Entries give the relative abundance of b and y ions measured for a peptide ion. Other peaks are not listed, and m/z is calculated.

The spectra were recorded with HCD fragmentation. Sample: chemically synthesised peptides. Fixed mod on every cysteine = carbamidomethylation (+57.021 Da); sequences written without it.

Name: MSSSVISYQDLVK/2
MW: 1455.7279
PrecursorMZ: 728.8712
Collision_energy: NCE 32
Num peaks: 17
147.113 14 y1
219.080 38 b2
246.181 10 y2
306.112 6 b3
359.265 13 y3
393.144 9 b4
474.292 16 y4
492.212 9 b5
602.351 16 y5
605.296 1 b6
765.414 28 y6
852.446 94 y7
965.530 100 y8
1064.599 19 y9
1151.631 13 y10
1238.663 14 y11
1325.695 10 y12

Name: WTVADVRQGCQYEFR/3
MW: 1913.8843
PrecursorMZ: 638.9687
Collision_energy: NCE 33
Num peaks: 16
175.119 8 y1
288.134 7 b2
322.187 17 y2
451.230 2 y3
614.293 5 y4
622.285 7 y9++
671.820 100 y10++
729.333 14 y11++
742.352 3 y5
764.852 39 y12++
814.386 64 y13++
864.910 44 y14++
870.894 1 b14++
902.383 1 y6
959.404 4 y7
1087.463 4 y8

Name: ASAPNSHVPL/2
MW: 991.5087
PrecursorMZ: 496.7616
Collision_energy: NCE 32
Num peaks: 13
159.076 14 b2
229.155 100 y2
230.114 1 b3
328.223 3 y3
382.208 38 y7++
417.727 5 y8++
552.314 2 y5
665.300 8 b7
666.357 3 y6
763.410 16 y7
764.369 10 b8
834.447 3 y8
921.479 1 y9

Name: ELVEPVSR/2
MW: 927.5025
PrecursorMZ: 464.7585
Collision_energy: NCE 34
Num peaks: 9
175.119 9 y1
229.640 17 y4++
243.134 20 b2
262.151 11 y2
342.202 2 b3
361.219 5 y3
458.272 100 y4
587.315 36 y5
686.383 39 y6

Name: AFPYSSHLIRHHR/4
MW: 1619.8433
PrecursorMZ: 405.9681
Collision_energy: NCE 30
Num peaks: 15
175.119 22 y1
219.113 10 b2
312.178 3 y2
323.526 2 y7+++
352.537 1 y8+++
359.715 5 y5++
381.548 4 y9+++
416.257 9 y6++
435.902 8 y10+++
449.237 5 y3
468.253 19 y11+++
484.786 6 y7++
528.302 17 y8++
571.818 99 y9++
653.350 100 y10++

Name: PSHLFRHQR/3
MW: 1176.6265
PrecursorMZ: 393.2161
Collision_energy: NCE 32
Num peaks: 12
175.119 74 y1
185.092 8 b2
220.622 3 y3++
303.178 11 y2
372.207 18 y5++
428.749 42 y6++
440.236 26 y3
497.278 45 y7++
502.265 10 b8++
540.794 100 y8++
596.338 3 y4
743.406 3 y5

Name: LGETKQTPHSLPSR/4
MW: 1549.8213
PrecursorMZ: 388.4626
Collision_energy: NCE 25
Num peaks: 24
171.113 2 b2
175.119 3 y1
180.106 2 y3++
262.151 7 y2
331.510 2 b9+++
348.693 3 y6++
359.204 17 y3
360.521 2 b10+++
384.216 2 y10+++
397.219 3 y7++
398.216 1 b11+++
417.898 12 y11+++
447.743 2 y8++
460.913 3 y12+++
472.288 4 y4
479.920 100 y13+++
496.762 2 b9++
511.773 4 y9++
540.278 3 b10++
559.320 10 y5
575.820 4 y10++
626.344 6 y11++
696.379 2 y6
793.432 2 y7

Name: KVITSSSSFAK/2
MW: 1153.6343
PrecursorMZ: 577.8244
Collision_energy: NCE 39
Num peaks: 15
147.113 47 y1
218.150 47 y2
228.171 23 b2
341.255 13 b3
365.218 43 y3
452.250 43 y4
539.282 30 y5
626.314 27 y6
713.346 53 y7
790.430 10 b8
814.394 97 y8
927.478 100 y9
937.499 3 b9
1008.536 3 b10
1026.547 30 y10

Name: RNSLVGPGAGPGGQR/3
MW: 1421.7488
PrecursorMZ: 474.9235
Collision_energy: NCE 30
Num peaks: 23
175.119 37 y1
257.640 44 y5++
286.151 17 y6++
303.178 6 y2
358.183 12 b3
360.199 5 y3
362.709 5 b7++
391.219 11 b8++
398.707 33 y9++
417.220 32 y4
427.217 16 y10++
471.267 40 b4
514.273 73 y5
570.336 61 b5
571.295 82 y6
627.357 100 b6
642.332 29 y7
699.353 61 y8
781.432 40 b8
796.406 14 y9
852.469 9 b9
853.427 17 y10
909.490 16 b10

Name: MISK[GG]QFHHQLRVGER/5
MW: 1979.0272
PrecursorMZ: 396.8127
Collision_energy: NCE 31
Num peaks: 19
175.119 17 y1
245.132 6 b2
308.680 2 y5++
332.190 24 y8+++
361.183 5 y3
365.222 8 y6++
377.876 20 y9+++
426.899 11 y10+++
429.251 34 y7++
460.251 7 y4
469.585 14 y11+++
497.781 100 y8++
550.297 9 y12+++
566.310 51 y9++
574.302 2 b4
579.308 35 y13+++
639.844 60 y10++
703.874 64 y11++
857.495 1 y7

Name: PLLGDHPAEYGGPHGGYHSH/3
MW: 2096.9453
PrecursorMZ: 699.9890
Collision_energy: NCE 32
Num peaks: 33
156.077 100 y1
211.144 68 b2
243.109 39 y2
324.228 14 b3
380.168 6 y3
397.670 5 y7++
446.196 6 y8++
465.738 5 b9++
474.707 5 y9++
496.277 25 b5
503.218 7 y10++
543.231 4 y4
584.750 8 y11++
633.336 36 b6
649.271 6 y12++
657.274 25 y6
733.316 53 y14++
778.368 7 b16++
801.845 24 y15++
859.900 14 b17++
887.869 31 y17++
891.386 5 y8
928.429 12 b18++
930.468 7 b9
944.411 26 y18++
971.945 7 b19++
1000.954 11 y19++
1005.429 12 y10
1168.492 5 y11
1207.574 10 b12
1297.534 5 y12
1368.572 5 y13
1465.624 20 y14

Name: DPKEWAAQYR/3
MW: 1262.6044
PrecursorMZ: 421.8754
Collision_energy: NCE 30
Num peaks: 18
175.119 23 y1
213.087 3 b2
233.624 3 y3++
269.143 3 y4++
328.656 5 b5++
338.182 39 y2
341.182 5 b3
364.174 4 b6++
466.241 78 y3
470.225 13 b4
526.270 3 y8++
537.278 100 y4
608.315 22 y5
656.304 17 b5
727.341 22 b6
794.394 4 y6
798.378 4 b7
923.437 3 y7

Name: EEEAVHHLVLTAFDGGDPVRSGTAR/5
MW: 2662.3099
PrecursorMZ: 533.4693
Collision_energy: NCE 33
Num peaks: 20
175.119 15 y1
281.831 9 y8+++
373.717 3 y7++
422.243 100 y8++
473.225 9 b8++
479.757 7 y9++
491.257 6 y5
508.268 17 y10++
522.759 18 b9++
536.778 70 y11++
579.301 12 b10++
594.292 70 y12++
629.825 7 b11++
665.344 6 b12++
667.826 9 y13++
753.868 3 y15++
832.358 5 b7
945.442 3 b8
1044.511 3 b9
1157.595 3 b10

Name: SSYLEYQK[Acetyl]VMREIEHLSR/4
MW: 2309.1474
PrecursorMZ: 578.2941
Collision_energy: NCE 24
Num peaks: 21
175.071 23 b2
175.119 3 y1
338.135 23 b3
375.235 3 y3
377.714 2 y6++
423.896 2 y10+++
451.219 4 b4
512.294 3 y4
523.284 10 y12+++
577.638 54 y13+++
585.806 8 y9++
620.653 90 y14+++
635.340 11 y10++
658.347 100 y15+++
712.702 59 y16+++
720.393 17 y11++
741.712 4 y17+++
784.422 19 y12++
865.954 32 y13++
930.475 32 y14++
987.017 3 y15++